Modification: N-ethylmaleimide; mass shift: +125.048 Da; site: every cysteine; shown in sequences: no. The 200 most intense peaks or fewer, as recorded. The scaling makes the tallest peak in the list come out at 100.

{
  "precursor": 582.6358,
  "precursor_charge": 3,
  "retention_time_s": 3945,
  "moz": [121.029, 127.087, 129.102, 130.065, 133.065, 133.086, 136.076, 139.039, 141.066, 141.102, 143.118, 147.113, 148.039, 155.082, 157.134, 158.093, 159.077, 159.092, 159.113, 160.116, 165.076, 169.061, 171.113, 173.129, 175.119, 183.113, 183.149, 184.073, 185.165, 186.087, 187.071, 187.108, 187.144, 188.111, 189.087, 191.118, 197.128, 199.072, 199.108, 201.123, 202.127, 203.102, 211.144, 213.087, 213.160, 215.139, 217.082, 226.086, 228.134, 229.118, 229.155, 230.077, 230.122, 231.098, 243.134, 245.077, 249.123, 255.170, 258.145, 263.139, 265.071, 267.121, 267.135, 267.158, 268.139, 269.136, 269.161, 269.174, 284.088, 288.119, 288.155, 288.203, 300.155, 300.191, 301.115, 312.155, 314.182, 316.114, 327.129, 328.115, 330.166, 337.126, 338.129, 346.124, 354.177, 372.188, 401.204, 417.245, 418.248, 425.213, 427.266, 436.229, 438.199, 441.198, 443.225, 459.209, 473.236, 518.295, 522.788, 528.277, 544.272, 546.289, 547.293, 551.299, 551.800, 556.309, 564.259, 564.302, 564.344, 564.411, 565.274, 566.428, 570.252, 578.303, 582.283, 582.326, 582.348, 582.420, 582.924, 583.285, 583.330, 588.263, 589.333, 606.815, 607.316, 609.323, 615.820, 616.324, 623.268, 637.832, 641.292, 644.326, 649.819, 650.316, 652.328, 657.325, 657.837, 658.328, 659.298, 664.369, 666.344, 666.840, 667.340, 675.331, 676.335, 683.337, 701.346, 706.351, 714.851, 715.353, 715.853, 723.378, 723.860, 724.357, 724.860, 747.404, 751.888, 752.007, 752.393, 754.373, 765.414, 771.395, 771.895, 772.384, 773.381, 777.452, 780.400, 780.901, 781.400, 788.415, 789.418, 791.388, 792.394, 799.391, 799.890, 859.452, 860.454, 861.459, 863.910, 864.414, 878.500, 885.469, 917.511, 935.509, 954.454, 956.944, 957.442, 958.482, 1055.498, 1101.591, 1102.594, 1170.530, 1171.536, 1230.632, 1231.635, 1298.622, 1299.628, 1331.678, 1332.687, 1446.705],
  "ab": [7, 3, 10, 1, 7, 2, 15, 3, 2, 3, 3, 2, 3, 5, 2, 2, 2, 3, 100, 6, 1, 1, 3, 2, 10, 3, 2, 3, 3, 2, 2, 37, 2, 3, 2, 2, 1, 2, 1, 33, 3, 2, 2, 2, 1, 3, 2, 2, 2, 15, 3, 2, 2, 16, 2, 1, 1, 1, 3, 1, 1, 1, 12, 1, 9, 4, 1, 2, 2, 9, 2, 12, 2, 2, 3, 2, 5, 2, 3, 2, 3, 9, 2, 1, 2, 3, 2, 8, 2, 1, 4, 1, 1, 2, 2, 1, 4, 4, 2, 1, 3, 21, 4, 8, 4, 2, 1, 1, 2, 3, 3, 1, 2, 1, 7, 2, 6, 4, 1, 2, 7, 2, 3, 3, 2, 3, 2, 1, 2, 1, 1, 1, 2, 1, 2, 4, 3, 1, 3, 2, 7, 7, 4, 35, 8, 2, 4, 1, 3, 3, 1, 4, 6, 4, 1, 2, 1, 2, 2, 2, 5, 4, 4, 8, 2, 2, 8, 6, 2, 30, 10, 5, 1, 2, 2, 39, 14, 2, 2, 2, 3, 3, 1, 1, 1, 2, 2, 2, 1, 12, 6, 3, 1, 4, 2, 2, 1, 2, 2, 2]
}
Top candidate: SVIDTEK[+114.0429]ALEEELR
Match probability: 0.99
Not ruled out: none in contention
Modifications: a diglycine remnant of ubiquitin on K7
Theoretical neutral mass: 1744.8843 Da
Precursor mass error: +0.7 ppm
Matched intensity: 63%
Bond coverage: 12 of 13
Neutral mass: 1744.886 Da
Specificity: one end was not made by the enzyme
Peaks accounted for: y1-NH3 158.093, a2 159.113, a2 13C 160.116, y1 175.119, internal-VI-CO 185.165, b2 187.108, b2 13C 188.111, internal-DT-CO 189.087, internal-DT-H2O 199.072, internal-ID-CO 201.123, internal-ID-CO 13C 202.127, internal-TE-CO 203.102, internal-TE-H2O 213.087, internal-VI 213.160, internal-LE-CO 215.139, internal-DT 217.082, internal-ID 229.118, internal-ID 13C 230.122, internal-TE 231.098, internal-LE 243.134, y2 288.203, b3 300.191, internal-IDT-H2O 312.155, internal-K[+114.0429]A 314.182, internal-DTE-H2O 328.115, internal-IDT 330.166, internal-DTE 346.124, internal-EK[+114.0429]-H2O 354.177, internal-EK[+114.0429] 372.188, y3 417.245, y3 13C 418.248, internal-EK[+114.0429]A-H2O 425.213, internal-K[+114.0429]AL 427.266, internal-EK[+114.0429]A 443.225, internal-IDTE 459.209, internal-TEK[+114.0429] 473.236, y4-H2O 528.277, internal-TEK[+114.0429]A 544.272, y4 546.289, y4 13C 547.293, y8++ 551.299, y8++ 13C 551.800, internal-EK[+114.0429]AL 556.309, internal-DTEK[+114.0429] 588.263, y9-H2O++ 606.815, y9-H2O++ 13C 607.316, y9++ 615.820, y9++ 13C 616.324, y5-H2O 657.325, y5-H2O 13C 658.328, y10++ 666.344, y10++ 13C 666.840, y10++ 13C2 667.340, y5 675.331, y5 13C 676.335, y11-H2O++ 714.851, y11-H2O++ 13C 715.353, y11-H2O++ 13C2 715.853, y11++ 723.860, y11++ 13C 724.357, y11++ 13C2 724.860, y6-NH3 771.395, y12++ 780.400, y12++ 13C 780.901, y12++ 13C2 781.400, y6 788.415, y6 13C 789.418, y7 859.452, y7 13C 860.454, y7 13C2 861.459, b8 958.482, y8 1101.591, y8 13C 1102.594, y9 1230.632, y9 13C 1231.635, y10 1331.678, y10 13C 1332.687, y11 1446.705

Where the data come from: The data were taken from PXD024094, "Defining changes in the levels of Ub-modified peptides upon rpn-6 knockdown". The biological material was derived from Caenorhabditis elegans. Conditions of this sample: material: whole worms; genotype: wild type; time: day 5 of adulthood; extract: diGly (K-ε-GG) peptide enrichment; treatment: rpn-6 RNAi. Enzyme: trypsin. Spectra were acquired by HCD fragmentation; the instrument was Q Exactive HF.